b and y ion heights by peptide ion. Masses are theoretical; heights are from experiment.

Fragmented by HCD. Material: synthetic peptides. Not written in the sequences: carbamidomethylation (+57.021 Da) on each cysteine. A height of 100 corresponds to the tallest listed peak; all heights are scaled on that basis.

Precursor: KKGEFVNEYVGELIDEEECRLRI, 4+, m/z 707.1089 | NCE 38
peak 129.102 I=71.7 "b2++"
peak 132.102 I=11.3 "y1+"
peak 257.197 I=24.1 "b2+"
peak 288.203 I=36.3 "y2+"
peak 314.219 I=5.0 "b3+"
peak 359.213 I=27.5 "y5++"
peak 401.287 I=20.3 "y3+"
peak 402.224 I=4.9 "b7++"
peak 423.734 I=17.5 "y6++"
peak 443.261 I=18.9 "b4+"
peak 466.745 I=6.0 "b8++"
peak 488.256 I=18.8 "y7++"
peak 552.777 I=100.0 "y8++"
peak 557.388 I=3.6 "y4+"
peak 590.330 I=37.1 "b5+"
peak 610.290 I=73.5 "y9++"
peak 666.832 I=75.3 "y10++"
peak 689.398 I=31.1 "b6+"
peak 717.419 I=8.4 "y5+"
peak 723.375 I=42.0 "y11++"
peak 787.896 I=12.5 "y12++"
peak 803.441 I=23.2 "b7+"
peak 816.406 I=93.3 "y13++"
peak 865.941 I=29.5 "y14++"
peak 932.484 I=27.3 "b8+"
peak 947.472 I=9.9 "y15++"
peak 1095.547 I=13.1 "b9+"
peak 1104.547 I=3.5 "y8+"

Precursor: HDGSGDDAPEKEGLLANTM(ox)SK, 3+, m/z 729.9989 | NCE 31
peak 234.145 I=12.3 "y2+"
peak 253.093 I=71.7 "b2+"
peak 310.115 I=10.4 "b3+"
peak 381.180 I=18.7 "y3+"
peak 569.195 I=10.2 "b6+"
peak 596.271 I=12.8 "y5+"
peak 604.321 I=29.4 "y11++"
peak 619.750 I=25.1 "b12++"
peak 648.260 I=25.0 "b13++"
peak 667.308 I=46.7 "y6+"
peak 684.222 I=59.1 "b7+"
peak 717.369 I=39.3 "y13++"
peak 752.887 I=32.0 "y14++"
peak 755.259 I=100.0 "b8+"
peak 780.392 I=36.0 "y7+"
peak 810.401 I=13.7 "y15++"
peak 950.498 I=53.4 "y9+"
peak 968.452 I=50.9 "y19++"
peak 981.354 I=54.4 "b10+"
peak 1025.965 I=39.9 "y20++"
peak 1079.540 I=38.6 "y10+"

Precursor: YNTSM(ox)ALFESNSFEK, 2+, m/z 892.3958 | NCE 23
peak 147.113 I=9.2 "y1+"
peak 276.155 I=9.2 "y2+"
peak 278.114 I=43.2 "b2+"
peak 379.161 I=21.2 "b3+"
peak 423.224 I=8.2 "y3+"
peak 466.193 I=4.8 "b4+"
peak 510.256 I=10.2 "y4+"
peak 613.229 I=8.6 "b5+"
peak 624.299 I=11.7 "y5+"
peak 659.803 I=5.2 "y11++"
peak 684.266 I=12.8 "b6+"
peak 703.319 I=4.7 "y12++"
peak 711.331 I=39.8 "y6+"
peak 753.843 I=18.9 "y13++"
peak 797.350 I=17.3 "b7+"
peak 810.864 I=6.6 "y14++"
peak 840.373 I=53.3 "y7+"
peak 944.418 I=7.2 "b8+"
peak 987.442 I=100.0 "y8+"
peak 1073.461 I=6.1 "b9+"
peak 1100.526 I=46.6 "y9+"
peak 1160.493 I=1.5 "b10+"
peak 1171.563 I=47.9 "y10+"
peak 1274.536 I=0.9 "b11+"
peak 1318.598 I=22.7 "y11+"
peak 1361.568 I=1.9 "b12+"
peak 1405.630 I=28.7 "y12+"
peak 1506.678 I=21.0 "y13+"
peak 1508.636 I=0.7 "b13+"
peak 1637.679 I=1.7 "b14+"

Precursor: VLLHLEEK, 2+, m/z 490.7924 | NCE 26
peak 147.113 I=9.6 "y1+"
peak 213.160 I=53.9 "b2+"
peak 276.155 I=20.9 "y2+"
peak 326.244 I=3.8 "b3+"
peak 328.174 I=10.8 "y5++"
peak 384.716 I=56.1 "y6++"
peak 405.198 I=6.2 "y3+"
peak 441.258 I=47.4 "y7++"
peak 463.303 I=7.6 "b4+"
peak 518.282 I=21.6 "y4+"
peak 576.387 I=6.5 "b5+"
peak 655.341 I=53.1 "y5+"
peak 705.429 I=19.5 "b6+"
peak 768.425 I=100.0 "y6+"
peak 834.472 I=10.4 "b7+"
peak 881.509 I=16.6 "y7+"

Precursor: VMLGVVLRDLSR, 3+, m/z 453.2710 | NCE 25
peak 175.119 I=0.8 "y1+"
peak 231.116 I=9.9 "b2+"
peak 262.151 I=0.1 "y2+"
peak 344.200 I=0.6 "b3+"
peak 375.235 I=2.3 "y3+"
peak 380.227 I=0.1 "y6++"
peak 401.222 I=0.2 "b4+"
peak 429.761 I=1.8 "y7++"
peak 479.296 I=1.9 "y8++"
peak 490.262 I=0.2 "y4+"
peak 500.290 I=0.1 "b5+"
peak 507.806 I=26.8 "y9++"
peak 564.348 I=100.0 "y10++"
peak 629.869 I=29.3 "y11++"